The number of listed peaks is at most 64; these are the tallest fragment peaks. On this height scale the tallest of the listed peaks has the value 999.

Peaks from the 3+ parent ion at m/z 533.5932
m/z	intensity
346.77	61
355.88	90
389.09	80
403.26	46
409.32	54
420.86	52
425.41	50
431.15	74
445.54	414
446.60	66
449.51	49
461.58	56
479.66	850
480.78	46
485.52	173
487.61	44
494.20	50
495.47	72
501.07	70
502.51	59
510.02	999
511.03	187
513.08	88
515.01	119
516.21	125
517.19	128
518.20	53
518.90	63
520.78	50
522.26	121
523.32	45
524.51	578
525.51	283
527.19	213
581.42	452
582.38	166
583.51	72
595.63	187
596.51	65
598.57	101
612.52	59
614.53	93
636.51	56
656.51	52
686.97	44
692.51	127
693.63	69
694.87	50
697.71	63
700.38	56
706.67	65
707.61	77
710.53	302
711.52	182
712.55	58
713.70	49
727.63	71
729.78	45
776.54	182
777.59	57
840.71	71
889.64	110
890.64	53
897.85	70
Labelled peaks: 355.88 y6 2+, 409.32 y3, 445.54 b7 2+, 510.02 b8 2+, 524.51 y4, 581.42 y5, 582.38 y5 isotope, 710.53 y6, 711.52 y6 isotope, 776.54 b6, 777.59 b6 isotope, 889.64 b7, 890.64 b7 isotope
Candidates: {"RM(ox)PLDFLEGDSFR": 0.99}
Modified residues: oxidation on M2 | Theoretical neutral mass: 1597.7559 Da | Explained intensity: 42%

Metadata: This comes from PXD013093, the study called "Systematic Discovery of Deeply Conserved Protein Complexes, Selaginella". Organism: Selaginella moellendorffii. Digestion was done with trypsin. The experiment used Orbitrap Fusion Lumos as its mass spectrometer. Fragment m/z values are accurate only to about 0.5.